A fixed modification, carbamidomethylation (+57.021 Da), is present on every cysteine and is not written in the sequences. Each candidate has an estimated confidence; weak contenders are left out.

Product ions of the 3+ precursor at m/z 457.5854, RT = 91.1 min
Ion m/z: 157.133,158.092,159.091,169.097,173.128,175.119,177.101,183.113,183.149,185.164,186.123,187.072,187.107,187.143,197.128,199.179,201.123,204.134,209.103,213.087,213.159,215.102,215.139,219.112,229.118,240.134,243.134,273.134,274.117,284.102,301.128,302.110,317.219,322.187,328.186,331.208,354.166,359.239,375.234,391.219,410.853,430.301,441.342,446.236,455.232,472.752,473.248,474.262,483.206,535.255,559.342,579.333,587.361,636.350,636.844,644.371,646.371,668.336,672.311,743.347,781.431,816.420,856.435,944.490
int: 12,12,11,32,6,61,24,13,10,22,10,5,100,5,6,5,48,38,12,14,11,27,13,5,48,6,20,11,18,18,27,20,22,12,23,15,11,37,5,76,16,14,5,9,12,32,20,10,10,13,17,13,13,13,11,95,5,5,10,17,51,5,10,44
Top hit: VDLVYHGLDLAR
Certainty: very high, 99%
Modifications: none | Explained intensity: 56% | Taxon: Ruegeria pomeroyi | Stretches of unproven order: V1-D2, G7-L8, L10-A11
Ions assigned:
m/z 187.107: a_2
m/z 644.371: y_6
m/z 391.219: y_7^2+
m/z 175.119: y_1
m/z 781.431: y_7
m/z 201.123: internal DL-CO
m/z 229.118: internal DL
m/z 944.490: y_8
m/z 359.239: y_3
m/z 472.752: y_8^2+
m/z 215.102: b_2
m/z 301.128: internal YH
m/z 328.186: b_3
m/z 185.164: internal LV-CO
m/z 158.092: y_1-NH3
m/z 273.134: internal YH-CO
m/z 213.159: internal LV
m/z 474.262: y_4

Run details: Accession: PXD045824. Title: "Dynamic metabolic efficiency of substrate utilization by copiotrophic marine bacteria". The study covers Alteromonas macleodii and Ruegeria pomeroyi DSS-3. Sample conditions: strain: DSS-3; material: cells; medium: acetate. Protease for the digest: trypsin. Instrument = Orbitrap Fusion.